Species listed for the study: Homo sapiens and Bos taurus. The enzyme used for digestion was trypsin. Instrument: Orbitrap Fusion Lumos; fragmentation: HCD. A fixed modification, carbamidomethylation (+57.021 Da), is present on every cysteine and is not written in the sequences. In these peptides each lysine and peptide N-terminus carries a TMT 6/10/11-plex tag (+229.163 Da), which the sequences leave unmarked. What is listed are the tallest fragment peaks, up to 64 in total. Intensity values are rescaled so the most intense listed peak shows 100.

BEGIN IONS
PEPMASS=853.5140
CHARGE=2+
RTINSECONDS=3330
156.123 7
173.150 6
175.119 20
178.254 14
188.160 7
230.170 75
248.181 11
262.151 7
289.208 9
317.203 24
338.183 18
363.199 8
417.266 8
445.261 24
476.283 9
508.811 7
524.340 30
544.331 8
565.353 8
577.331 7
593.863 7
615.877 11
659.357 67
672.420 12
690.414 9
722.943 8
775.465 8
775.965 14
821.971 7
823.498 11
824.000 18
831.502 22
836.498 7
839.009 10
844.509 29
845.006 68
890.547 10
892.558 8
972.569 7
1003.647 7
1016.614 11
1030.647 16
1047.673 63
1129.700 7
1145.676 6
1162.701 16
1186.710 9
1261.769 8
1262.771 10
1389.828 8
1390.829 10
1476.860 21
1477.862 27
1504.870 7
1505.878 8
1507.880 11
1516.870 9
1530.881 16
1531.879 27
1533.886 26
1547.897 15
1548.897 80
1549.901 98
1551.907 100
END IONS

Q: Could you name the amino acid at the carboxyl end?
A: The residue is arginine (R).

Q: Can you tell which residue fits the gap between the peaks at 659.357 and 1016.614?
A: That is a gap of 357.257, so it matches lysine (K) with a TMT 6/10/11-plex tag (residue mass 357.258).

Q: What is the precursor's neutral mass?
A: 1705.013 Da; that is (m/z − 1.00728) times 2.

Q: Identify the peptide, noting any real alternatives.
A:
#1 SQVDKLTLTSR | 0.99

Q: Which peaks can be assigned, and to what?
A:
y1: 175.12
whole tag: 230.17
y2: 262.15
a1: 289.21
b1: 317.20
y3: 363.20
a2: 417.27
b2: 445.26
y4: 476.28
b5²⁺: 508.81
y7²⁺: 524.34
b3: 544.33
b6²⁺: 565.35
y5: 577.33
b7²⁺: 615.88
b4: 659.36
b8²⁺: 672.42
y6: 690.41
b9²⁺: 722.94
prec-H2O²⁺: 844.51
prec-NH3²⁺: 845.01
b5: 1016.61
y7-NH3: 1030.65
y7: 1047.67
b6: 1129.70
y8-NH3: 1145.68
y8: 1162.70
y9: 1261.77
y9 iso1: 1262.77
y10: 1389.83
y10 iso1: 1390.83

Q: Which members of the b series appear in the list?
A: b1, b2, b3, b4, b5, b6, b7, b8 and b9.

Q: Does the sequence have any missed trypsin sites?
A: 1 (after K5).

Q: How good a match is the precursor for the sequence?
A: Error in ppm: -0.3 (calculated m/z 853.5143).

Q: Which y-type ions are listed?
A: y1, y2, y3, y4, y5, y6, y7, y8, y9 and y10.